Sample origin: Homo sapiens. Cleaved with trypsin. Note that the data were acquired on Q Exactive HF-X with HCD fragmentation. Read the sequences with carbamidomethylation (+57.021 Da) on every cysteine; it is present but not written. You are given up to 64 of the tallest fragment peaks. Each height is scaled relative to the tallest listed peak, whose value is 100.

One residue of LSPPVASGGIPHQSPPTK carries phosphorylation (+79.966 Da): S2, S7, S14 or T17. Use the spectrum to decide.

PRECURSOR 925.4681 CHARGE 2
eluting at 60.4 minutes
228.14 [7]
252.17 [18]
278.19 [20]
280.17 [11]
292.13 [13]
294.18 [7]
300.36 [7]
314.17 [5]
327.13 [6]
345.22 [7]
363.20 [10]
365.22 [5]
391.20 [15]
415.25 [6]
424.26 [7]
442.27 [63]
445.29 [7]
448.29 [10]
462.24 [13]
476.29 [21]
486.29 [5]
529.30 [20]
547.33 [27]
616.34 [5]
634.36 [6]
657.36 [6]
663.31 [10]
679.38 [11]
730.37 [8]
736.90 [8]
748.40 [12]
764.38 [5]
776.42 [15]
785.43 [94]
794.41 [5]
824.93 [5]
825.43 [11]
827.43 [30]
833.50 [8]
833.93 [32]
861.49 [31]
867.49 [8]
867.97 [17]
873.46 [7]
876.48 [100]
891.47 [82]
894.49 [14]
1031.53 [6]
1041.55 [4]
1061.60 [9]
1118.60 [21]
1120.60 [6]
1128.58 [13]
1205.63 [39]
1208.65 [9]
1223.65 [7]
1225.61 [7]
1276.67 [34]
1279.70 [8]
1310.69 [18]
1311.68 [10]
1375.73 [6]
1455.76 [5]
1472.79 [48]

Fits S2, not S7: y16++ at 785.43, y12 at 1205.63 and y15 at 1472.79. Fits S2, not S14: y16++ at 785.43, y8 at 891.47 and y15 at 1472.79. Ion evidence (y4 at 442.27, y16++ at 785.43 and y8 at 891.47) fits S2, not T17. The peptide is LS[+79.9663]PPVASGGIPHQSPPTK, with the modification on S2.

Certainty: 99%
Peak annotations:
345.22,y3
442.27,y4
529.30,y5
657.36,y6
794.41,y7
891.47,y8
1118.60,y11
1205.63,y12
1276.67,y13
1375.73,y14
1472.79,y15
736.90,y15++
785.43,y16++
424.26,y4-H2O
873.46,y8-H2O
1455.76,y15-NH3
776.42,y16-H2O++
280.17,b3-H3PO4
476.29,b5-H3PO4
547.33,b6-H3PO4
634.36,b7-H3PO4
748.40,b9-H3PO4
861.49,b10-H3PO4
1223.65,b13-H3PO4
1310.69,b14-H3PO4
876.48,prec-H3PO4++
228.14,int GGI
294.18,int PPV
365.22,int PPVA